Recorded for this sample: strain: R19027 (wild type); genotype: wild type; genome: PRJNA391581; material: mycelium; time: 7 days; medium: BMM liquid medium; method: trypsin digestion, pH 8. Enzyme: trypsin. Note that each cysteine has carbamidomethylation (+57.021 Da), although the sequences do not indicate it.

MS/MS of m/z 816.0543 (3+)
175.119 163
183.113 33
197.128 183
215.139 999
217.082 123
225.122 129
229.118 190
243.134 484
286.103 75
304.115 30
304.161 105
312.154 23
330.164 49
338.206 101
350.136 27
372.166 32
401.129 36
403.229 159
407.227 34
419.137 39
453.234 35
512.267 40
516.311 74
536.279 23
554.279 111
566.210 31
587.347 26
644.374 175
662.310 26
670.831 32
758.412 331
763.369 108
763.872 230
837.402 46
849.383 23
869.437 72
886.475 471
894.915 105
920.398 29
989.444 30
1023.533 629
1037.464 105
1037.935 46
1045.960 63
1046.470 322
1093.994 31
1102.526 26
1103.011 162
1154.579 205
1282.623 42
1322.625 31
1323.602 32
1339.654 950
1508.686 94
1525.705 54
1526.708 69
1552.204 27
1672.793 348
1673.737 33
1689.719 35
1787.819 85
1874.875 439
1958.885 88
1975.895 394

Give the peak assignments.
m/z 175.119: y1
m/z 215.139: a2
m/z 217.082: internal-DT
m/z 225.122: b2-18
m/z 229.118: internal-LD
m/z 243.134: b2
m/z 286.103: internal-DTS-18
m/z 304.115: internal-DTS
m/z 304.161: y2
m/z 312.154: internal-LDT-18
m/z 330.164: internal-LDT
m/z 338.206: b3-18
m/z 350.136: internal-SDF
m/z 372.166: internal-WGQ
m/z 403.229: y3
m/z 419.137: internal-DTSD
m/z 453.234: b4-18
m/z 512.267: y9^2+
m/z 516.311: y4
m/z 554.279: b5-18
m/z 587.347: y5
m/z 644.374: y6
m/z 758.412: y7
m/z 763.369: y13^2+
m/z 869.437: y8-17
m/z 886.475: y8
m/z 1023.533: y9
m/z 1037.464: y18-17^2+
m/z 1045.960: y18^2+
m/z 1093.994: y19-17^2+
m/z 1102.526: y19^2+
m/z 1154.579: y10
m/z 1282.623: y11
m/z 1322.625: y12-17
m/z 1339.654: y12
m/z 1508.686: y13-17
m/z 1525.705: y13
m/z 1526.708: y13 iso1
m/z 1672.793: y14
m/z 1787.819: y15
m/z 1874.875: y16
m/z 1958.885: y17-17
m/z 1975.895: y17

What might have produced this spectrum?
ELLDTSDFWGQMHQNGAIVER
Assignment confidence: 99%

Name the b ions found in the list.
b2.